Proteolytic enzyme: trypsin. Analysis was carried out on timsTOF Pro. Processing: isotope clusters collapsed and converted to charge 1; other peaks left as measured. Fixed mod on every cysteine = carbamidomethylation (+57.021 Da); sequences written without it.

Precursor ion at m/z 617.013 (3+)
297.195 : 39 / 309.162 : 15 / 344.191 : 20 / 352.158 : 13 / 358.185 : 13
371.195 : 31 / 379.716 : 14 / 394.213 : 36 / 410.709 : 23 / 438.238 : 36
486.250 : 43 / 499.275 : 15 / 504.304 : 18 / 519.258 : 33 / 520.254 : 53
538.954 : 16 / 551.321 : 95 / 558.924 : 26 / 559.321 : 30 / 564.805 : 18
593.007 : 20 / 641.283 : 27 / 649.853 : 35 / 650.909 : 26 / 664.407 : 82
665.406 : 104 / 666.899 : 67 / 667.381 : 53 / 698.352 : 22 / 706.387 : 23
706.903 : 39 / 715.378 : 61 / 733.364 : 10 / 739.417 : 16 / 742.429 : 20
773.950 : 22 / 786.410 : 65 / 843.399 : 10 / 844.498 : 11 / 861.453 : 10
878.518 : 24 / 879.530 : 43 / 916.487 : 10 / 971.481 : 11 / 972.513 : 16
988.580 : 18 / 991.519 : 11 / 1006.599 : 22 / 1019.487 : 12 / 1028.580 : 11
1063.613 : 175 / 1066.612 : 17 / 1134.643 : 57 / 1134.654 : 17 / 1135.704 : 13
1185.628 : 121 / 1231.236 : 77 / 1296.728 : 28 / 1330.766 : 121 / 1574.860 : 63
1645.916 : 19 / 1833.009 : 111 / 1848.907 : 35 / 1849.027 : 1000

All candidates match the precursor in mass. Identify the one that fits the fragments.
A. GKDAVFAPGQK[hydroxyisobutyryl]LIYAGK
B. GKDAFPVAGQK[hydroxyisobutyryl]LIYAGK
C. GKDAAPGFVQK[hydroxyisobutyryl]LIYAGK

Candidate B: GKDAFPVAGQK[hydroxyisobutyryl]LIYAGK.

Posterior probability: 0.90
Matched peaks: 358.185 (b7 2+), 438.238 (y4), 486.250 (b10 2+), 519.258 (b5), 551.321 (y5), 559.321 (y10-NH3 2+), 649.853 (b12 2+), 664.407 (y6), 667.381 (internal PVAGQK[hydroxyisobutyryl]), 698.352 (b7-NH3), 706.387 (b13 2+), 715.378 (b7), 739.417 (y13 2+), 786.410 (b8), 878.518 (y7), 971.481 (b10), 1006.599 (y8), 1063.613 (y9), 1134.654 (y10), 1185.628 (b11), 1330.766 (y12), 1574.860 (b14), 1645.916 (b15), 1849.027 (p)